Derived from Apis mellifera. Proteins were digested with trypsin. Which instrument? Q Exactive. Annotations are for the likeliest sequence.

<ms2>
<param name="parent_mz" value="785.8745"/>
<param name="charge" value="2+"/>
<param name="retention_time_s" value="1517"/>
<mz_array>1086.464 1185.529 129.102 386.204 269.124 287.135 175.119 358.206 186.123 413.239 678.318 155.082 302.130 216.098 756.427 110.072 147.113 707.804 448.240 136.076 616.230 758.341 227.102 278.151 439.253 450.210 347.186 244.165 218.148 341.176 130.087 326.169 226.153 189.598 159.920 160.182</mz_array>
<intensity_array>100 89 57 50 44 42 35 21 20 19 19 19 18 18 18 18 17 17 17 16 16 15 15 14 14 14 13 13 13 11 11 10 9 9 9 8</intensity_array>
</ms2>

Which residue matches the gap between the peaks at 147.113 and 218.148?
The spacing comes out at 71.035. That corresponds to alanine (A), residue mass 71.037.

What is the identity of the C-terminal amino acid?
Lysine, symbol K.

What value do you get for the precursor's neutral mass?
1569.734 Da, i.e. (m/z − 1.00728) × 2.

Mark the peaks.
147.113 is y1 +K; 218.148 is y2 +A; 448.240 is y4 +TE; 678.318 is y6 +TE; 1086.464 is y9 +MNY; 1185.529 is y10 +V; 287.135 is b3 +ATN; 386.204 is b4 +V; 129.102 is y1-H2O; 130.087 is y1-NH3; 155.082 is b2-H2O; 269.124 is b3-H2O; 358.206 is a4; 216.098 is internal TN; 136.076 is immonium Y

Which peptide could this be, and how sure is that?
ATNVVMNYTETEAK
Certainty: 99%

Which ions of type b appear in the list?
b3 and b4.

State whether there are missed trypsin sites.
Zero.

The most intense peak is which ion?
It is y9 at m/z 1086.464: the last 9 residues (MNYTETEAK), charge 1+.